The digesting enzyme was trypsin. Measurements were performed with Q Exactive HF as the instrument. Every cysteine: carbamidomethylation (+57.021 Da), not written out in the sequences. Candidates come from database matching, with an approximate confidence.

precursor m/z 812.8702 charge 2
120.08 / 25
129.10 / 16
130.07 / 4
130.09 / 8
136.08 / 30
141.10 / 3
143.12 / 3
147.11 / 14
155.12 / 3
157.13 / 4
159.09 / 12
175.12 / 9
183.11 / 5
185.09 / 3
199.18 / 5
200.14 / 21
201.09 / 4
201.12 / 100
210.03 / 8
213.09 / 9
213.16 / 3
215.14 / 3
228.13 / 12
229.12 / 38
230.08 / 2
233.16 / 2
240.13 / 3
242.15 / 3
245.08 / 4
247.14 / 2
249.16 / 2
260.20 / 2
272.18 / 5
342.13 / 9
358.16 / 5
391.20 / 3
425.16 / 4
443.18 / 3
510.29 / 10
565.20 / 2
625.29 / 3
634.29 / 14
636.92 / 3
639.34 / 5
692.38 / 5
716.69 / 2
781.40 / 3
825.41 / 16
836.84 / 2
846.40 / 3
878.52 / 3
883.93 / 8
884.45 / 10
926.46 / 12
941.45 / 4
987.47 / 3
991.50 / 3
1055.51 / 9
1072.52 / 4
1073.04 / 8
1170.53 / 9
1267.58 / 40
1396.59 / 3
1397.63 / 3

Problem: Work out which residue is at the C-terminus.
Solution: Lysine, i.e. K.

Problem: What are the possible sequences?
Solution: DIEPDETWESYLK
Assignment confidence: very high, 99%

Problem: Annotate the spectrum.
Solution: 147.11 is y1, 260.20 is y2, 510.29 is y4, 639.34 is y5, 825.41 is y6, 926.46 is y7, 1055.51 is y8, 1170.53 is y9, 1267.58 is y10, 634.29 is y10^2+, 229.12 is b2, 358.16 is b3, 129.10 is y1-H2O, 130.09 is y1-NH3, 625.29 is y10-H2O^2+, 201.12 is a2, 185.09 is PD-CO internal, 213.09 is PD internal, 245.08 is DE internal, 342.13 is EPD internal, 443.18 is PDET internal, 136.08 is imm. Y, 159.09 is imm. W